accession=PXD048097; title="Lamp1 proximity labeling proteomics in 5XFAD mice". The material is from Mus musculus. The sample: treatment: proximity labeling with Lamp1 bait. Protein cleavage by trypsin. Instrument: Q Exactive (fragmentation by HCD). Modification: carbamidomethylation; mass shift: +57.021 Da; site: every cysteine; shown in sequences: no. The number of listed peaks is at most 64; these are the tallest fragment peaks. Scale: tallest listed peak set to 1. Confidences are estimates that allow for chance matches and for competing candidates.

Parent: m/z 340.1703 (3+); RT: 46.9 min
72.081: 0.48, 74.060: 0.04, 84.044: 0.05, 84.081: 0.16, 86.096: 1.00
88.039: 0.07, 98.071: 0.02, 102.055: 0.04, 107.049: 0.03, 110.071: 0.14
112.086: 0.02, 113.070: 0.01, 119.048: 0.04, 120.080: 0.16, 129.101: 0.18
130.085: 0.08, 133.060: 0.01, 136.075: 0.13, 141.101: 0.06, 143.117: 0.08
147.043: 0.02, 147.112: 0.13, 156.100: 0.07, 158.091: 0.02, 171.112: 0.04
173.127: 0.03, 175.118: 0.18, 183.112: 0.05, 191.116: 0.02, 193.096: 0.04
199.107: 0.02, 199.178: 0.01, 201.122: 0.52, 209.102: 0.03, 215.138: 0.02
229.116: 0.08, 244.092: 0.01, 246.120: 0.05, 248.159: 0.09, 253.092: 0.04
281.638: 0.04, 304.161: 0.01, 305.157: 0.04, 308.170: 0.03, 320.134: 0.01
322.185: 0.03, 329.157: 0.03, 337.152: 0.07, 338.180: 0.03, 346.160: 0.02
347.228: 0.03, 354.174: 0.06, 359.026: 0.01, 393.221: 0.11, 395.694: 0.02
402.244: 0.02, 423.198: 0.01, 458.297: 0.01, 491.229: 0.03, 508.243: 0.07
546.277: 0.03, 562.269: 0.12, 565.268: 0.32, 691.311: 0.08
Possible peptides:
1) DIVENICR (50%)
Assignments: 175.118 = y1, 562.269 = y4, 281.638 = y4^2, 691.311 = y5, 346.160 = y5^2, 395.694 = y6^2, 229.116 = b2, 158.091 = y1-NH3, 337.152 = y5-H2O^2, 88.039 = a1, 201.122 = a2, 244.092 = internal-EN, 72.081 = V immonium, 84.044 = E-H2O immonium, 86.096 = L/I immonium, 102.055 = E immonium, 112.086 = R-NH3 immonium